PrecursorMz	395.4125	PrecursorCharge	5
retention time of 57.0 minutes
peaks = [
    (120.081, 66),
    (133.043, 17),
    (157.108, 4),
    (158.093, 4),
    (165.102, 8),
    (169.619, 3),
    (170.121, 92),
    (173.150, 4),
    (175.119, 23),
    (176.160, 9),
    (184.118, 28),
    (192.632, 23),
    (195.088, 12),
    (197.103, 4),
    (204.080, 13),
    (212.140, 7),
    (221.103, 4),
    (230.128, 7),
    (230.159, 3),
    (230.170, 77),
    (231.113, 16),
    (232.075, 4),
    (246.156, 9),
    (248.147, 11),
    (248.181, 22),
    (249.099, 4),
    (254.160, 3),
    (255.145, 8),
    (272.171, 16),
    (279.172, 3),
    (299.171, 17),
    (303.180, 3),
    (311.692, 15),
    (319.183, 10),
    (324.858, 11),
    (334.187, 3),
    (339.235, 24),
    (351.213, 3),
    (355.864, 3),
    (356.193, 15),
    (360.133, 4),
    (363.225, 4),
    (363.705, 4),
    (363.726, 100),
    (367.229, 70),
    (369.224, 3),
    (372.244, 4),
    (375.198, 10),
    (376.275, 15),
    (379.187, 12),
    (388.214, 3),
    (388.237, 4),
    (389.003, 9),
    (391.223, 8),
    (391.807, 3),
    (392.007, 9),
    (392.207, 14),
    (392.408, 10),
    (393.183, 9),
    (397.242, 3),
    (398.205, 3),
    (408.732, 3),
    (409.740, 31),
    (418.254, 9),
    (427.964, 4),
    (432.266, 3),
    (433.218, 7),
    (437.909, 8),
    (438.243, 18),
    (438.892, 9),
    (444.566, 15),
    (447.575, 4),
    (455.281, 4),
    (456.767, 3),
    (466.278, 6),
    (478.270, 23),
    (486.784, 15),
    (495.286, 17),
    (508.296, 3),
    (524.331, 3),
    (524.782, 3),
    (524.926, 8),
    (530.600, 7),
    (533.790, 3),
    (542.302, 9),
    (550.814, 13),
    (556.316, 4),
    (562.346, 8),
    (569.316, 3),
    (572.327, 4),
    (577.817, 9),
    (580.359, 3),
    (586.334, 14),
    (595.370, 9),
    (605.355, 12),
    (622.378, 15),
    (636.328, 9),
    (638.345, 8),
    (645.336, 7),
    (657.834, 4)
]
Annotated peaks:
  120.081 imm(F)
  133.043 imm(C(cam))
  157.108 y1-H2O
  158.093 y1-NH3
  175.119 y1
  184.118 b1^2
  195.088 int. HG
  204.080 int. C(+57.02)A-CO
  230.170 whole tag
  232.075 int. C(+57.02)A
  248.147 b2^2
  254.160 y2-H2O
  255.145 y2-NH3
  272.171 y2
  279.172 y7^3
  303.180 y5-NH3^2
  311.692 y5^2
  324.858 y8^3
  339.235 a1
  351.213 int. RPP
  360.133 int. C(+57.02)AQ
  367.229 b1
  391.223 y10^3
  391.807 parent-H2O^5
  392.007 parent-NH3^5
  392.207 parent-NH3^5 13C
  392.408 parent-NH3^5 13C2
  393.183 b4-NH3^2
  409.740 y7-NH3^2
  418.254 y7^2
  444.566 y11^3
  486.784 y8^2
  495.286 b2
  508.296 y4-NH3
  542.302 y9-NH3^2
  550.814 y9^2
  577.817 y10-NH3^2
  586.334 y10^2
  605.355 y5-NH3
  622.378 y5
  657.834 y11-NH3^2
Interpretation: (+229.16)-HQFC(+57.02)AQHGRPPRPR
Posterior probability: 0.99
Could also be: none close
Mods: a TMT 6/10/11-plex tag on the N-terminus and carbamidomethylation on C4
Theoretical neutral mass: 1972.0277 Da
Precursor mass error: -0.8 ppm
Matched intensity: 51%
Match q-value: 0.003
Organism: Homo sapiens
Measured neutral mass: 1972.026 Da

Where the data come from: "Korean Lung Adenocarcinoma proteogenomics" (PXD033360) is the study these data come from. The material is from Homo sapiens. Sample conditions: material: lung tissue; clinical group: never-smoker lung adenocarcinoma without EGFR or ALK alteration; extract: tryptic peptides, high-pH reversed-phase fraction, global proteome; fraction: 1. The digest was prepared with trypsin. These are HCD spectra acquired on Q Exactive.